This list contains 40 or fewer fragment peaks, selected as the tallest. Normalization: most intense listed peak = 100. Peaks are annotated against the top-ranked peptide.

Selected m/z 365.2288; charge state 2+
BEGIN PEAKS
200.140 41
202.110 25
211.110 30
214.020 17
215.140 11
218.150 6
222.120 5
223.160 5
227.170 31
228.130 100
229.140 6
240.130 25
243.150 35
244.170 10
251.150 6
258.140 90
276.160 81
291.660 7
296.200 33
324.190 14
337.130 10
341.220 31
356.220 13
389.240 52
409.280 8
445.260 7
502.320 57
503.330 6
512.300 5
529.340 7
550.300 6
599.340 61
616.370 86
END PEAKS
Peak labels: 200.140 = a2+ | 211.110 = b2-NH3+ | 228.130 = b2+ | 258.140 = y3-H2O+ | 276.160 = y3+ | 324.190 = b3-NH3+ | 341.220 = b3+ | 356.220 = prec-H2O++ | 389.240 = y4+ | 502.320 = y5+
Possible identities:
  NILLSIG 0.75
Observed mass: 728.443 Da

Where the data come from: This one is from Rattus norvegicus. Enzyme: trypsin. The mass spectrometer was Q Exactive HF-X.